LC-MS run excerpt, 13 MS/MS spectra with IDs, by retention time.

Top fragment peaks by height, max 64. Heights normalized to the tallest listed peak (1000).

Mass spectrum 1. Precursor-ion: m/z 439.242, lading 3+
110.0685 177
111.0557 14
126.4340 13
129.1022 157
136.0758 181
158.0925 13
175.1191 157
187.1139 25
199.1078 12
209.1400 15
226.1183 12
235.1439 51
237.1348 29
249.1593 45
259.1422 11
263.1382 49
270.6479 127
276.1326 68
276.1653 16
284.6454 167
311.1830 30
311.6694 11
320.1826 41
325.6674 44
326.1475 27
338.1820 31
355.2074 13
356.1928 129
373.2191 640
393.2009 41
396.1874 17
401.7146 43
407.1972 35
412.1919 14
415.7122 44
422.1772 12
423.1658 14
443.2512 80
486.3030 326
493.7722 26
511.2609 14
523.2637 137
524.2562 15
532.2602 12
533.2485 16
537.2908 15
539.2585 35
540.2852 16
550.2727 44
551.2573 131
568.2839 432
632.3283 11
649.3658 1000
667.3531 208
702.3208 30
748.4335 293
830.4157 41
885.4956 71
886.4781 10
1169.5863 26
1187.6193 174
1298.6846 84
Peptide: KNSTHVYIPTR [confident, 99%]
Modifications: none; Monoisotopic mass: 1314.7044 Da; Backbone bonds with an ion: 10 of 10
Ions assigned: {"136.0758": "imm(Y)", "158.0925": "y1-NH3+", "175.1191": "y1+", "187.1139": "y3++", "199.1078": "PT internal", "209.1400": "HV-CO internal", "226.1183": "b2-NH3+", "235.1439": "y4-NH3++", "237.1348": "HV internal", "259.1422": "y2-NH3+", "263.1382": "VY internal", "276.1326": "b5-NH3++", "276.1653": "y2+", "284.6454": "b5++", "325.6674": "b6-NH3++", "326.1475": "STH internal", "338.1820": "THV internal", "355.2074": "y3-H2O+", "356.1928": "y3-NH3+", "373.2191": "y3+", "407.1972": "b7-NH3++", "415.7122": "b7++", "443.2512": "y7++", "486.3030": "y4+", "493.7722": "y8++", "537.2908": "y9++", "540.2852": "a5+", "550.2727": "b5-H2O+", "551.2573": "b5-NH3+", "568.2839": "b5+", "649.3658": "y5+", "667.3531": "b6+", "748.4335": "y6+", "830.4157": "b7+", "885.4956": "y7+", "1187.6193": "y10+"}

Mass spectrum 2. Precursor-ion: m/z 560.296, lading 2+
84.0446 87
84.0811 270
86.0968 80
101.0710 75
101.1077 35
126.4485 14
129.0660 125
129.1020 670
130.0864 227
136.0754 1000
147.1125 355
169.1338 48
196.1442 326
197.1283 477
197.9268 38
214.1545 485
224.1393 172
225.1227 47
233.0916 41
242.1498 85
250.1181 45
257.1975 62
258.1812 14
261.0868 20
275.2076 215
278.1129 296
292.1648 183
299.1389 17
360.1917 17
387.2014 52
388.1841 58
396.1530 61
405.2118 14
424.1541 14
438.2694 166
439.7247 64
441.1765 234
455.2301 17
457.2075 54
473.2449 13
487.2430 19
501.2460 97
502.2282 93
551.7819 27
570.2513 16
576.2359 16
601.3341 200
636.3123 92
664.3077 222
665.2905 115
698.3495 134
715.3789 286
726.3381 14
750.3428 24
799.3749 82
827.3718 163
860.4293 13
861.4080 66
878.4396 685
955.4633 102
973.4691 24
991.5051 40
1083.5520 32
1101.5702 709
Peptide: QIYNYYKK [confident, 99%]
Modifications: none; Monoisotopic mass: 1118.5760 Da; Backbone bonds with an ion: 6 of 7
Ions assigned: {"84.0446": "imm(Q-NH3)", "84.0811": "imm(K-NH3)", "86.0968": "imm(L/I)", "101.0710": "a1+", "101.1077": "imm(K)", "129.1020": "y1-H2O+", "130.0864": "y1-NH3+", "136.0754": "imm(Y)", "147.1125": "y1+", "214.1545": "a2+", "224.1393": "b2-H2O+", "225.1227": "b2-NH3+", "242.1498": "b2+", "250.1181": "YN-CO internal", "257.1975": "y2-H2O+", "258.1812": "y2-NH3+", "275.2076": "y2+", "278.1129": "YN internal", "292.1648": "YK internal", "387.2014": "b3-H2O+", "388.1841": "b3-NH3+", "405.2118": "b3+", "438.2694": "y3+", "439.7247": "y6++", "441.1765": "YNY internal", "455.2301": "YYK internal", "487.2430": "b7++", "501.2460": "b4-H2O+", "502.2282": "b4-NH3+", "551.7819": "precursor-NH3++", "601.3341": "y4+", "664.3077": "b5-H2O+", "665.2905": "b5-NH3+", "698.3495": "y5-NH3+", "715.3789": "y5+", "827.3718": "b6-H2O+", "861.4080": "y6-NH3+", "878.4396": "y6+", "955.4633": "b7-H2O+", "973.4691": "b7+"}

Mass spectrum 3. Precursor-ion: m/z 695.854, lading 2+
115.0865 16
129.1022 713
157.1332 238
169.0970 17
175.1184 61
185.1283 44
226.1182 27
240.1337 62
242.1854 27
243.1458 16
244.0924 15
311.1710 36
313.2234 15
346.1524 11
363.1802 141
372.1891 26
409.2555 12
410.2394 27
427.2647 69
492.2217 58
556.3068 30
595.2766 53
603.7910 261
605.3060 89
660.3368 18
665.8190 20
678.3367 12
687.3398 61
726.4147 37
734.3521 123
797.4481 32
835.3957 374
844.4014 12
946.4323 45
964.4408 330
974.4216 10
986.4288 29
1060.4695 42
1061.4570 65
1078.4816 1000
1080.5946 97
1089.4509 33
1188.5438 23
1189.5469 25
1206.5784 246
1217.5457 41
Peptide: AIKNETELEGMR [confident, 99%]
Modifications: none; Monoisotopic mass: 1389.6922 Da; Backbone bonds with an ion: 10 of 11
Ions assigned: {"157.1332": "a2+", "175.1184": "y1+", "185.1283": "b2+", "242.1854": "IK internal", "243.1458": "KN internal", "244.0924": "NE internal", "313.2234": "b3+", "346.1524": "y3-NH3+", "363.1802": "y3+", "372.1891": "KNE internal", "409.2555": "b4-H2O+", "410.2394": "b4-NH3+", "427.2647": "b4+", "492.2217": "y4+", "556.3068": "b5+", "595.2766": "y10-NH3++", "603.7910": "y10++", "605.3060": "y5+", "660.3368": "y11++", "687.3398": "precursor-NH3++", "734.3521": "y6+", "835.3957": "y7+", "946.4323": "y8-H2O+", "964.4408": "y8+", "1060.4695": "y9-H2O+", "1061.4570": "y9-NH3+", "1078.4816": "y9+", "1189.5469": "y10-NH3+", "1206.5784": "y10+"}

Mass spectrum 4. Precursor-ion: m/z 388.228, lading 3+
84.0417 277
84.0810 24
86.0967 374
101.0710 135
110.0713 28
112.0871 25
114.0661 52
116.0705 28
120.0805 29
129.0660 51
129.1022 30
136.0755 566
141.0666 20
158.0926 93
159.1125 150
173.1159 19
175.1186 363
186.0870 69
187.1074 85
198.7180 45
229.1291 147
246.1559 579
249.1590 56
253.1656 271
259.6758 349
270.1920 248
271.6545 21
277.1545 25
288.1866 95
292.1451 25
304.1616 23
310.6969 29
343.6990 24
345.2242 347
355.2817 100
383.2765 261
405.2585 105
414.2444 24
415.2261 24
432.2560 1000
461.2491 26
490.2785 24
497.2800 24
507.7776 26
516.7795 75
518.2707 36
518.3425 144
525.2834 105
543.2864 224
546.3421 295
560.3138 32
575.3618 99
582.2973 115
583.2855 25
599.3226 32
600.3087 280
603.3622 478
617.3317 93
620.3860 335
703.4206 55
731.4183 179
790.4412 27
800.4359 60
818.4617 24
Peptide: IRLYGQSVAR [confident, 99%]
Modifications: none; Monoisotopic mass: 1161.6618 Da; Backbone bonds with an ion: 8 of 9
Ions assigned: {"86.0967": "imm(L/I)", "101.0710": "imm(Q)", "112.0871": "imm(R-NH3)", "136.0755": "imm(Y)", "158.0926": "y1-NH3+", "159.1125": "SV-CO internal", "173.1159": "y3++", "175.1186": "y1+", "186.0870": "GQ internal", "187.1074": "SV internal", "229.1291": "y2-NH3+", "246.1559": "y2+", "249.1590": "LY-CO internal", "253.1656": "b2-NH3+", "270.1920": "b2+", "271.6545": "y5-H2O++", "277.1545": "LY internal", "345.2242": "y3+", "355.2817": "a3+", "383.2765": "b3+", "414.2444": "y4-H2O+", "415.2261": "y4-NH3+", "432.2560": "y4+", "490.2785": "RLYG internal", "516.7795": "y9-NH3++", "518.3425": "a4+", "543.2864": "y5-NH3+", "546.3421": "b4+", "560.3138": "y5+", "575.3618": "a5+", "599.3226": "y6-H2O+", "600.3087": "y6-NH3+", "603.3622": "b5+", "617.3317": "y6+", "703.4206": "a6+", "731.4183": "b6+", "800.4359": "b7-H2O+"}

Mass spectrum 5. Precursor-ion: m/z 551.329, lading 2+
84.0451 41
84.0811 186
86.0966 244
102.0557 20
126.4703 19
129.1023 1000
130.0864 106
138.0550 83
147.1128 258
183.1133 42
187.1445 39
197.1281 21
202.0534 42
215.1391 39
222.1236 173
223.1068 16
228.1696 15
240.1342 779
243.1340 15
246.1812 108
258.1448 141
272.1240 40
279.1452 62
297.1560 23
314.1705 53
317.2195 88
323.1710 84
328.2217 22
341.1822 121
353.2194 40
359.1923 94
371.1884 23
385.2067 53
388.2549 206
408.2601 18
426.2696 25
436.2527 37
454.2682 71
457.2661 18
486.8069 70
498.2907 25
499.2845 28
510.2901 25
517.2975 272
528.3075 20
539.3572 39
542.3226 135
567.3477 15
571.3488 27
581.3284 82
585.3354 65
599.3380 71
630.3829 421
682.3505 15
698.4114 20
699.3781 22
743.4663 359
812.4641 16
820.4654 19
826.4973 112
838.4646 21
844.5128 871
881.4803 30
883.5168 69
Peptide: EKTLLEAAVK [confident, 99%]
Modifications: none; Monoisotopic mass: 1100.6441 Da; Backbone bonds with an ion: 9 of 9
Ions assigned: {"84.0451": "imm(E-H2O)", "84.0811": "imm(K-NH3)", "86.0966": "imm(L/I)", "102.0557": "a1+", "129.1023": "y1-H2O+", "130.0864": "y1-NH3+", "147.1128": "y1+", "187.1445": "TL-CO internal", "197.1281": "TL-H2O internal", "215.1391": "TL internal", "228.1696": "y2-H2O+", "240.1342": "b2-H2O+", "243.1340": "LE internal", "246.1812": "y2+", "258.1448": "b2+", "272.1240": "EAA internal", "314.1705": "LEA internal", "317.2195": "y3+", "328.2217": "TLL internal", "341.1822": "b3-H2O+", "359.1923": "b3+", "385.2067": "LEAA internal", "388.2549": "y4+", "454.2682": "b4-H2O+", "457.2661": "TLLE internal", "486.8069": "y9++", "499.2845": "y5-H2O+", "517.2975": "y5+", "542.3226": "precursor-H2O++", "567.3477": "b5-H2O+", "630.3829": "y6+", "743.4663": "y7+", "826.4973": "y8-H2O+", "838.4646": "b8-H2O+", "844.5128": "y8+"}

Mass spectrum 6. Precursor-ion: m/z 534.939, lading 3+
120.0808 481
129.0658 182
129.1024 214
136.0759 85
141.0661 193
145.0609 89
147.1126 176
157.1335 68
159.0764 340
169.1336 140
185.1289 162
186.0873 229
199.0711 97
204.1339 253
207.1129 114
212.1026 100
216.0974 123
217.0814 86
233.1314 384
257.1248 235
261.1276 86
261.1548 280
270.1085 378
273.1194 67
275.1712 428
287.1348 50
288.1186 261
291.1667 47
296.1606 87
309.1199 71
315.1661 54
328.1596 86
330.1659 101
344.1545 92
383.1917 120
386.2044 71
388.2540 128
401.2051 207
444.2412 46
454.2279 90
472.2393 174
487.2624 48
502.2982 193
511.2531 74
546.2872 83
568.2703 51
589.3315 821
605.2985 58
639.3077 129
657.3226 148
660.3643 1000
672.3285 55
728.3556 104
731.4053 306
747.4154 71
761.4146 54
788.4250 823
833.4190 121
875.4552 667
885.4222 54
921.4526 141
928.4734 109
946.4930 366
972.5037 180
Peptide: ASELAGQASGAASNIAGK [confident, 99%]
Modifications: none; Monoisotopic mass: 1601.8009 Da; Backbone bonds with an ion: 15 of 17
Ions assigned: {"129.0658": "AG internal", "129.1024": "y1-H2O+", "141.0661": "b2-H2O+", "145.0609": "SG internal", "147.1126": "y1+", "157.1335": "LA-CO internal", "159.0764": "b2+", "185.1289": "LA internal", "186.0873": "GQ internal", "199.0711": "SE-H2O internal", "204.1339": "y2+", "216.0974": "ASG internal", "217.0814": "SE internal", "257.1248": "AGQ internal", "270.1085": "b3-H2O+", "273.1194": "ASN internal", "275.1712": "y3+", "287.1348": "QAS internal", "288.1186": "b3+", "315.1661": "SNI internal", "328.1596": "AGQA internal", "330.1659": "SEL internal", "344.1545": "GQAS internal", "383.1917": "b4-H2O+", "386.2044": "y9-NH3++", "388.2540": "y4+", "401.2051": "b4+", "444.2412": "a5+", "454.2279": "b5-H2O+", "472.2393": "b5+", "502.2982": "y5+", "511.2531": "b6-H2O+", "589.3315": "y6+", "639.3077": "b7-H2O+", "657.3226": "b7+", "660.3643": "y7+", "728.3556": "b8+", "731.4053": "y8+", "788.4250": "y9+", "875.4552": "y10+", "946.4930": "y11+"}

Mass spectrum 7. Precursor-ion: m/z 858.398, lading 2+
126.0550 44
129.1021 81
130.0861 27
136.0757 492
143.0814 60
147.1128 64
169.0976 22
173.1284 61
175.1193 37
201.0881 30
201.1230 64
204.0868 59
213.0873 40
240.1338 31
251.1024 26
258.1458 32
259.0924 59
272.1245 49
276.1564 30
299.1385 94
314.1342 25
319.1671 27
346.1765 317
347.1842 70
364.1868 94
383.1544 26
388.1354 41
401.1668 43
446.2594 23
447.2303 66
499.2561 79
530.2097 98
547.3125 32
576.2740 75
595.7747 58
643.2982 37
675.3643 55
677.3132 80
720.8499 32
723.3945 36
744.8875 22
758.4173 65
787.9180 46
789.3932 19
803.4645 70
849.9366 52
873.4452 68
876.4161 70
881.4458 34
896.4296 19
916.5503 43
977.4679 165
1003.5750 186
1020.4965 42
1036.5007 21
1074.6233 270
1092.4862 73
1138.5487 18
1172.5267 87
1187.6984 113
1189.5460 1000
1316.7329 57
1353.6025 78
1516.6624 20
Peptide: ISYYPDTSNVESNAR [confident, 99%]
Modifications: none; Monoisotopic mass: 1714.7798 Da; Backbone bonds with an ion: 10 of 14
Ions assigned: {"136.0757": "imm(Y)", "173.1284": "a2+", "175.1193": "y1+", "201.1230": "b2+", "213.0873": "PD internal", "251.1024": "SY internal", "314.1342": "PDT internal", "346.1765": "b3-H2O+", "364.1868": "b3+", "401.1668": "PDTS internal", "447.2303": "y4+", "576.2740": "y5+", "789.3932": "y7+", "876.4161": "y8+", "977.4679": "y9+", "1092.4862": "y10+", "1172.5267": "y11-NH3+", "1189.5460": "y11+"}

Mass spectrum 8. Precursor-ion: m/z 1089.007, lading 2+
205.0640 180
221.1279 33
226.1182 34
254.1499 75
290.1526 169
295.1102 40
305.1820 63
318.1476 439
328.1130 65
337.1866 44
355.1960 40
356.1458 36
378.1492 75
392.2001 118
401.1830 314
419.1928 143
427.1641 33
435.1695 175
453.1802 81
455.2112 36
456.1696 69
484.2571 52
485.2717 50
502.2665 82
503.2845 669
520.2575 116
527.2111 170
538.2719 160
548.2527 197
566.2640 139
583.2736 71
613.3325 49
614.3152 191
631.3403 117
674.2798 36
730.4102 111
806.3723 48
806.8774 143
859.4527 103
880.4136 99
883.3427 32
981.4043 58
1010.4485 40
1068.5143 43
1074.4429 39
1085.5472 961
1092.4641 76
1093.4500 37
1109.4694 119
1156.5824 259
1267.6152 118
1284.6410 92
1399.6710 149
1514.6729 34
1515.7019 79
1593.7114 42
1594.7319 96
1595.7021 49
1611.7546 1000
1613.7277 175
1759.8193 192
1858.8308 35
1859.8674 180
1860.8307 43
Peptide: M[Oxidation]GITFPDDQAPEEVQPTSAK [confident, 99%]
Modifications: oxidation on M1; Monoisotopic mass: 2175.9994 Da; Backbone bonds with an ion: 13 of 19
Ions assigned: {"205.0640": "b2+", "226.1182": "QP internal", "254.1499": "b3-CH4SO+", "290.1526": "a3+", "305.1820": "y3+", "318.1476": "b3+", "328.1130": "PDD internal", "355.1960": "b4-CH4SO+", "356.1458": "PEE internal", "401.1830": "b4-H2O+", "419.1928": "b4+", "455.2112": "PEEV internal", "456.1696": "PDDQ internal", "485.2717": "y5-H2O+", "502.2665": "b5-CH4SO+", "503.2845": "y5+", "527.2111": "PDDQA internal", "538.2719": "a5+", "548.2527": "b5-H2O+", "566.2640": "b5+", "583.2736": "PEEVQ internal", "613.3325": "y6-H2O+", "614.3152": "y6-NH3+", "631.3403": "y6+", "730.4102": "y7+", "806.3723": "y15++", "859.4527": "y8+", "1068.5143": "y10-NH3+", "1085.5472": "y10+", "1092.4641": "b10+", "1156.5824": "y11+", "1267.6152": "y12-NH3+", "1284.6410": "y12+", "1399.6710": "y13+", "1594.7319": "y15-NH3+", "1611.7546": "y15+", "1859.8674": "y17+"}

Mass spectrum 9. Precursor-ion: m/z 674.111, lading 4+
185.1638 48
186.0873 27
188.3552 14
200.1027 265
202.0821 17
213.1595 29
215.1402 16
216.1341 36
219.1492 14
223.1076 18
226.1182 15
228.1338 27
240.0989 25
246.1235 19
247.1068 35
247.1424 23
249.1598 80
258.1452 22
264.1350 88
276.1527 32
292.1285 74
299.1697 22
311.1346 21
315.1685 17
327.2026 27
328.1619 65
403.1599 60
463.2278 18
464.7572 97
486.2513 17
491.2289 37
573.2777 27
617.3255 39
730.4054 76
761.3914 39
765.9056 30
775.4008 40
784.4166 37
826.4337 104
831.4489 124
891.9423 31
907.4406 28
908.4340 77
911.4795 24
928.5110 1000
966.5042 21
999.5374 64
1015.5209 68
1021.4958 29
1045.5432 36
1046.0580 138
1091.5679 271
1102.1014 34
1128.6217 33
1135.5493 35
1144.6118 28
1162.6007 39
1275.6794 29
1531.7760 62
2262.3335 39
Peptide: AQQYIGQLDKELSKYPTLNNLEK [fairly confident, 90%]
Modifications: none; Monoisotopic mass: 2692.4072 Da; Backbone bonds with an ion: 10 of 22
Ions assigned: {"186.0873": "GQ internal", "200.1027": "b2+", "215.1402": "TL internal", "216.1341": "SK internal", "228.1338": "LN internal", "258.1452": "y2-H2O+", "264.1350": "QY-CO internal", "276.1527": "y2+", "292.1285": "QY internal", "299.1697": "IGQ internal", "311.1346": "b3-NH3+", "328.1619": "b3+", "463.2278": "a4+", "464.7572": "y8++", "486.2513": "y4-NH3+", "491.2289": "b4+", "617.3255": "y5+", "730.4054": "y6+", "765.9056": "y13-H2O++", "831.4489": "y7+", "911.4795": "y8-NH3+", "928.5110": "y8+", "1045.5432": "y18++", "1091.5679": "y9+", "1102.1014": "y19++", "1531.7760": "y13-NH3+"}

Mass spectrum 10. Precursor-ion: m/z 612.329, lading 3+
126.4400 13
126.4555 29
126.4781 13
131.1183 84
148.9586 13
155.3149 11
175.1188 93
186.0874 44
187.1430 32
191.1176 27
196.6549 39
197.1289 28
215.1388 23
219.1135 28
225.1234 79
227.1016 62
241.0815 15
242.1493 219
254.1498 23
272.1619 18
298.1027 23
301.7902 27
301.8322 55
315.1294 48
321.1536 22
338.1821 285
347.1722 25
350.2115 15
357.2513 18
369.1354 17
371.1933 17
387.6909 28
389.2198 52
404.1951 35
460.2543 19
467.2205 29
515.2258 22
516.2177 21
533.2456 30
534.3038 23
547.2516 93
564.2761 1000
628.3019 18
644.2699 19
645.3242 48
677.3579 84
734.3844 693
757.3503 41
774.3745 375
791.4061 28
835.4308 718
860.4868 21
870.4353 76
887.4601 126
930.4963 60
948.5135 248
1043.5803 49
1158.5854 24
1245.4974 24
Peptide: IQFAGQELLTGLPEYR [confident, 99%]
Modifications: none; Monoisotopic mass: 1833.9625 Da; Backbone bonds with an ion: 12 of 15
Ions assigned: {"175.1188": "y1+", "186.0874": "GQ internal", "187.1430": "LT-CO internal", "191.1176": "FA-CO internal", "197.1289": "LT-H2O internal", "215.1388": "LT internal", "219.1135": "FA internal", "225.1234": "b2-NH3+", "227.1016": "PE internal", "242.1493": "b2+", "254.1498": "LTG-H2O internal", "272.1619": "LTG internal", "315.1294": "GQE internal", "321.1536": "y2-NH3+", "338.1821": "y2+", "347.1722": "QFA internal", "371.1933": "QEL internal", "389.2198": "b3+", "404.1951": "QFAG internal", "460.2543": "b4+", "467.2205": "y3+", "547.2516": "y4-NH3+", "564.2761": "y4+", "628.3019": "b6-NH3+", "677.3579": "y5+", "734.3844": "y6+", "757.3503": "b7-NH3+", "774.3745": "b7+", "835.4308": "y7+", "870.4353": "b8-NH3+", "887.4601": "b8+", "930.4963": "y8-H2O+", "948.5135": "y8+", "1043.5803": "y9-H2O+"}

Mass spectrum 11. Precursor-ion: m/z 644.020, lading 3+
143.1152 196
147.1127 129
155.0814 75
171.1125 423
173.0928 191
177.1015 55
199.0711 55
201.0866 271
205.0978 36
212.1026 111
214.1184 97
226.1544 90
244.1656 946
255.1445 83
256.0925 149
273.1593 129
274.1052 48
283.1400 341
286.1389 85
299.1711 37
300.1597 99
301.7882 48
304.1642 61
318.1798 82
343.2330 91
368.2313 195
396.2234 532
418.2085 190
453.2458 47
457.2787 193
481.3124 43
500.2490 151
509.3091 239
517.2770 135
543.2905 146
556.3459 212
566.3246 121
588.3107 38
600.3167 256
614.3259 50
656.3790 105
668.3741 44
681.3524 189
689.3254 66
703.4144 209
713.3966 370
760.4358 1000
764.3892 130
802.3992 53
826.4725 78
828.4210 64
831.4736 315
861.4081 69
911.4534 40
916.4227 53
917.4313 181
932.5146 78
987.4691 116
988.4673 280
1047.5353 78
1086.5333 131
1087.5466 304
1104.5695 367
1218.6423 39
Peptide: VAFPGGALIGDTAGFVNVPK [confident, 99%]
Modifications: none; Monoisotopic mass: 1929.0360 Da; Backbone bonds with an ion: 15 of 19
Ions assigned: {"143.1152": "a2+", "147.1127": "y1+", "155.0814": "PG internal", "171.1125": "b2+", "173.0928": "TA internal", "177.1015": "GF-CO internal", "205.0978": "GF internal", "212.1026": "PGG internal", "214.1184": "VN internal", "226.1544": "y2-H2O+", "244.1656": "y2+", "256.0925": "GDT-H2O internal", "274.1052": "GDT internal", "283.1400": "PGGA internal", "286.1389": "IGD internal", "299.1711": "GGAL internal", "304.1642": "GFV internal", "318.1798": "b3+", "343.2330": "y3+", "396.2234": "PGGAL internal", "418.2085": "GFVN internal", "457.2787": "y4+", "509.3091": "PGGALI internal", "556.3459": "y5+", "600.3167": "b7+", "703.4144": "y6+", "713.3966": "b8+", "760.4358": "y7+", "826.4725": "b9+", "831.4736": "y8+", "932.5146": "y9+", "1047.5353": "y10+", "1087.5466": "y11-NH3+", "1104.5695": "y11+"}

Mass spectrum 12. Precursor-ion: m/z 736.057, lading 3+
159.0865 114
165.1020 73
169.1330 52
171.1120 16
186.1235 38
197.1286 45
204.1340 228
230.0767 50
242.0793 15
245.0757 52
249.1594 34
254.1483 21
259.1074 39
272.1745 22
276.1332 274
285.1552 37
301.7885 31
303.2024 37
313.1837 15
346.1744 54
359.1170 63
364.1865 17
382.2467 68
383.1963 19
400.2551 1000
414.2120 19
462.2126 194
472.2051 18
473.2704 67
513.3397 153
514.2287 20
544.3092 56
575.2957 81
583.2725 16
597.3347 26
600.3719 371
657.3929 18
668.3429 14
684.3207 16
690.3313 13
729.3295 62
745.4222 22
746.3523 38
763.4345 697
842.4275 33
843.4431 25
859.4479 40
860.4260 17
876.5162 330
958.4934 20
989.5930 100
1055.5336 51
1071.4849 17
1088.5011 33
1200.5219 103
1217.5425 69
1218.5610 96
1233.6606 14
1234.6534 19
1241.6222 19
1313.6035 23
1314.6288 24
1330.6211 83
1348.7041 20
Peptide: FQWINGLNDELLYSLPVGK [confident, 99%]
Modifications: none; Monoisotopic mass: 2205.1470 Da; Backbone bonds with an ion: 15 of 18
Ions assigned: {"169.1330": "PV-CO internal", "186.1235": "y2-H2O+", "197.1286": "PV internal", "204.1340": "y2+", "230.0767": "ND internal", "245.0757": "DE internal", "254.1483": "PVG internal", "259.1074": "b2-NH3+", "276.1332": "b2+", "285.1552": "ING internal", "303.2024": "y3+", "346.1744": "LYS-H2O internal", "359.1170": "NDE internal", "364.1865": "LYS internal", "382.2467": "y4-H2O+", "400.2551": "y4+", "414.2120": "WIN internal", "462.2126": "b3+", "472.2051": "LNDE internal", "513.3397": "y5+", "575.2957": "b4+", "600.3719": "y6+", "729.3295": "b6-NH3+", "745.4222": "y7-H2O+", "746.3523": "b6+", "763.4345": "y7+", "842.4275": "b7-NH3+", "859.4479": "b7+", "876.5162": "y8+", "989.5930": "y9+", "1071.4849": "b9-NH3+", "1088.5011": "b9+", "1200.5219": "b10-NH3+", "1217.5425": "b10+", "1233.6606": "y11+", "1234.6534": "y11+ isotope", "1313.6035": "b11-NH3+", "1330.6211": "b11+"}
Probable co-eluting peptide: GLQWPGEVVWPDWIAPQTK (3+, m/z 736.38): b2+ 171.1120, y4+ 473.2704, y5+ 544.3092, y6+ 657.3929, y8+ 958.4934, y10+ 1241.6222

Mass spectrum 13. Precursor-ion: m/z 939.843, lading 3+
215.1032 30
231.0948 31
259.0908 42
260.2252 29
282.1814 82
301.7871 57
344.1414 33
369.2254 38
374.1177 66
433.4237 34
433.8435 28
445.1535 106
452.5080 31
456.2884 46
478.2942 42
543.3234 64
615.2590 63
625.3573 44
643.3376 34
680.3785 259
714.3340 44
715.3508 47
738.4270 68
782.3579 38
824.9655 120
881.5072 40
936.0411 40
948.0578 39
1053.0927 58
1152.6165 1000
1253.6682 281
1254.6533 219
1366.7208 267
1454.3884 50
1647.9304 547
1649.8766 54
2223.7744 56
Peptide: VDEEAGLLTELPALLTPFLDHSPAIR [fairly confident, 90%]
Modifications: none; Monoisotopic mass: 2816.4960 Da; Backbone bonds with an ion: 10 of 25
Ions assigned: {"215.1032": "b2+", "259.0908": "EE internal", "282.1814": "LPA internal", "344.1414": "b3+", "374.1177": "DEE internal", "445.1535": "DEEA internal", "456.2884": "y4+", "543.3234": "y5+", "680.3785": "y6+", "714.3340": "b7+", "1152.6165": "y10+", "1253.6682": "y11+", "1366.7208": "y12+", "1647.9304": "y15+"}

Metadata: Organism: Sordaria macrospora. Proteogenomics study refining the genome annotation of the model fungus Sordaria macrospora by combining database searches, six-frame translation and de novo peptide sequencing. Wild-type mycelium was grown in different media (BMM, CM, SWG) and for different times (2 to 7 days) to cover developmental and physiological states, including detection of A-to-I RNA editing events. Enzyme used for proteolysis: trypsin.